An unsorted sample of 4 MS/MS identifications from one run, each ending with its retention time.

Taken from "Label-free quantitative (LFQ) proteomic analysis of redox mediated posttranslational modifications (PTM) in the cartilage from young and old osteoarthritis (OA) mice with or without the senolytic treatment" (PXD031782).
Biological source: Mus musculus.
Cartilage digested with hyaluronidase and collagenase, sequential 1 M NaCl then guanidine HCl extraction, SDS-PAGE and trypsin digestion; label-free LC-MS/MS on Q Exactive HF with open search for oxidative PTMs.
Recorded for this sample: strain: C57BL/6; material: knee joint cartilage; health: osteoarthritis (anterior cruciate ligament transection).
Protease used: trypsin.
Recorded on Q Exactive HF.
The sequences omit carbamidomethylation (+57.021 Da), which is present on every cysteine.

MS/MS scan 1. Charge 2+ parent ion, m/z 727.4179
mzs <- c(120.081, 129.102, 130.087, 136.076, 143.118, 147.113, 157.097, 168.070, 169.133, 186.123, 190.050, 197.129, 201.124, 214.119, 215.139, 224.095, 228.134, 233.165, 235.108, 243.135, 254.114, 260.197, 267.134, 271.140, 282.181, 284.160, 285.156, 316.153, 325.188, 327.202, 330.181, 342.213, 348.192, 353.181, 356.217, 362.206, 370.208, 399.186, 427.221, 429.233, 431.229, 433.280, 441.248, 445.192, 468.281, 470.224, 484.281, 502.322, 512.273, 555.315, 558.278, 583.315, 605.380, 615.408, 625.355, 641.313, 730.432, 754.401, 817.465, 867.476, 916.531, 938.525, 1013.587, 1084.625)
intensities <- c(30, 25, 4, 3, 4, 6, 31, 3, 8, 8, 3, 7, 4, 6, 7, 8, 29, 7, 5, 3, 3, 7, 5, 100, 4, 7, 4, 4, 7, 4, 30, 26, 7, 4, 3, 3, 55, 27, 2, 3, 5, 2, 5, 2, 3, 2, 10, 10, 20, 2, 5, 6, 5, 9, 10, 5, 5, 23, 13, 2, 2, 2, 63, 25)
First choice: (+43.01)-LNVAPVSDIIEIK
How sure: 90%
Fragment matches: 147.113 is y1 +K; 260.197 is y2 +I; 502.322 is y4 +IE; 615.408 is y5 +I; 730.432 is y6 +D; 817.465 is y7 +S; 916.531 is y8 +V; 1013.587 is y9 +P; 1084.625 is y10 +A; 157.097 is b1 +(+43.01)-L; 271.140 is b2 +N; 370.208 is b3 +V; 441.248 is b4 +A; 130.087 is y1-NH3; 254.114 is b2-NH3; 353.181 is b3-NH3; 129.102 is a1; 342.213 is a3; 169.133 is PV-CO internal; 186.123 is NV-CO internal; 197.129 is PV internal; 214.119 is NV internal; 215.139 is IE-CO internal; 243.135 is IE internal; 284.160 is PVS internal; 285.156 is NVA internal; 316.153 is SDI internal; 356.217 is IIE internal; 399.186 is PVSD internal; 429.233 is SDII internal; 512.273 is PVSDI internal; 625.355 is PVSDII internal
Retention time: 55.6 min

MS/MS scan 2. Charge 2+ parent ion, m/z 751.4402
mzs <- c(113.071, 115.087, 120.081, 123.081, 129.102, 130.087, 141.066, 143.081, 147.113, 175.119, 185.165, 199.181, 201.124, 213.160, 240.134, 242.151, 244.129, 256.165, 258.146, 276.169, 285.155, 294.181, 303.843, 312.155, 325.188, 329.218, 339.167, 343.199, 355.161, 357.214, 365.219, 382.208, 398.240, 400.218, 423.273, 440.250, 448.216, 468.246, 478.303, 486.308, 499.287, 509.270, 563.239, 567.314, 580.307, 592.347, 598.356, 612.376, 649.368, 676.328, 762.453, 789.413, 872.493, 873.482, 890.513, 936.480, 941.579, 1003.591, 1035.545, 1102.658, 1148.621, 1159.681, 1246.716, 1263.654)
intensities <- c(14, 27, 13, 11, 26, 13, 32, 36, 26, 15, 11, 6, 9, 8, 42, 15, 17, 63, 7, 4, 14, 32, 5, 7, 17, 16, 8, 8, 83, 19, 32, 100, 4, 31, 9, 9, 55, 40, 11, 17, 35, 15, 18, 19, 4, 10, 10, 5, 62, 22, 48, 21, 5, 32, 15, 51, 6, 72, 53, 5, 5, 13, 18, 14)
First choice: (+43.01)-VISGVLQLGNIAFK
How sure: 90%
Fragment matches: 147.113 is y1 +K; 294.181 is y2 +F; 365.219 is y3 +A; 478.303 is y4 +I; 592.347 is y5 +N; 649.368 is y6 +G; 762.453 is y7 +L; 890.513 is y8 +Q; 1003.591 is y9 +L; 1102.658 is y10 +V; 1159.681 is y11 +G; 1246.716 is y12 +S; 143.081 is b1 +(+43.01)-V; 256.165 is b2 +I; 343.199 is b3 +S; 400.218 is b4 +G; 499.287 is b5 +V; 612.376 is b6 +L; 129.102 is y1-H2O; 130.087 is y1-NH3; 276.169 is y2-H2O; 873.482 is y8-NH3; 325.188 is b3-H2O; 382.208 is b4-H2O; 115.087 is a1; 185.165 is VL-CO internal; 201.124 is IS internal; 213.160 is VL internal; 240.134 is ISG-H2O internal; 242.151 is LQ internal; 244.129 is SGV internal; 258.146 is ISG internal; 285.155 is LGN internal; 357.214 is ISGV internal; 398.240 is GVLQ internal; 120.081 is imm(F)
Retention time: 66.8 min

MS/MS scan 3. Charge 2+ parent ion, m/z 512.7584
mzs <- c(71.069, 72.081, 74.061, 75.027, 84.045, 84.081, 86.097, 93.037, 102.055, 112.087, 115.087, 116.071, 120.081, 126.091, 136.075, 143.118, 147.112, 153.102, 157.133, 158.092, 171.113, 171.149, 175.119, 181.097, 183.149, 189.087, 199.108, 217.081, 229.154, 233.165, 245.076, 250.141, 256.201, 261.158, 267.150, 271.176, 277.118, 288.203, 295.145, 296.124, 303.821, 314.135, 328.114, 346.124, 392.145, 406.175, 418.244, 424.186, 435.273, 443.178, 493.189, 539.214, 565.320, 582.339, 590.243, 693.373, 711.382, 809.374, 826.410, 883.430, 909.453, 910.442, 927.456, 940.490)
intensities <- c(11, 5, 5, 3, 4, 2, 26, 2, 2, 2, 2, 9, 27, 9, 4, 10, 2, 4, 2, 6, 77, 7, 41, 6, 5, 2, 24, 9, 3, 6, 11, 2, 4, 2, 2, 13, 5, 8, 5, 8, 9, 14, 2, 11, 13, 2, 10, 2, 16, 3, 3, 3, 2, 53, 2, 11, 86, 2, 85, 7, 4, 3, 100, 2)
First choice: PTDEFFLR
How sure: 99%
Fragment matches: 175.119 is y1 +R; 288.203 is y2 +L; 435.273 is y3 +F; 582.339 is y4 +F; 711.382 is y5 +E; 826.410 is y6 +D; 927.456 is y7 +T; 199.108 is b2 +PT; 314.135 is b3 +D; 443.178 is b4 +E; 590.243 is b5 +F; 158.092 is y1-NH3; 271.176 is y2-NH3; 418.244 is y3-NH3; 565.320 is y4-NH3; 693.373 is y5-H2O; 909.453 is y7-H2O; 181.097 is b2-H2O; 296.124 is b3-H2O; 171.113 is a2; 189.087 is TD-CO internal; 217.081 is TD internal; 233.165 is FL-CO internal; 245.076 is DE internal; 261.158 is FL internal; 267.150 is FF-CO internal; 277.118 is EF internal; 295.145 is FF internal; 328.114 is TDE-H2O internal; 346.124 is TDE internal; 392.145 is DEF internal; 406.175 is EFF-H2O internal; 424.186 is EFF internal; 539.214 is DEFF internal; 74.061 is imm(T); 84.045 is imm(E-H2O); 86.097 is imm(L/I); 102.055 is imm(E); 112.087 is imm(R-NH3); 120.081 is imm(F)
Retention time: 38.2 min

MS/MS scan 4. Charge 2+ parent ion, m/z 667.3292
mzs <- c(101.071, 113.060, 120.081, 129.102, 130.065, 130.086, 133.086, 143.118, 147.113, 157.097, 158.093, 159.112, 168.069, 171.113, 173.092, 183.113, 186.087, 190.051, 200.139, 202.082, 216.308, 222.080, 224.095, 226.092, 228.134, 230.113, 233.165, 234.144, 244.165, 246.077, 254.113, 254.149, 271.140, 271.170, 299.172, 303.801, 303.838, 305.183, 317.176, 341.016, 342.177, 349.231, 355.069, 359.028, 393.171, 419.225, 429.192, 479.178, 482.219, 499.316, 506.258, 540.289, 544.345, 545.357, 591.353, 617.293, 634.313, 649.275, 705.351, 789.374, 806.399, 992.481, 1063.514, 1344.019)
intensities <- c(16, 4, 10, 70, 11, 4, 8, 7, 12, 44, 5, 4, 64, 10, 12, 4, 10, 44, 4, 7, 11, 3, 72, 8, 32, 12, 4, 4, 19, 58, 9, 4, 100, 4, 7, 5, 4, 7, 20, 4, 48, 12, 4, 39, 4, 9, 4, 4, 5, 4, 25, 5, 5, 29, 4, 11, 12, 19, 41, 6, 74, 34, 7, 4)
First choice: (+43.01)-INAWTAQSNSAK
How sure: 90%
Fragment matches: 147.113 is y1 +K; 305.183 is y3 +SA; 419.225 is y4 +N; 506.258 is y5 +S; 634.313 is y6 +Q; 705.351 is y7 +A; 806.399 is y8 +T; 992.481 is y9 +W; 1063.514 is y10 +A; 157.097 is b1 +(+43.01)-I; 271.140 is b2 +N; 342.177 is b3 +A; 130.086 is y1-NH3; 200.139 is y2-H2O; 617.293 is y6-NH3; 789.374 is y8-NH3; 254.113 is b2-NH3; 129.102 is a1; 158.093 is NA-CO internal; 173.092 is TA internal; 186.087 is NA internal; 202.082 is SN internal; 101.071 is imm(Q)
Retention time: 33.6 min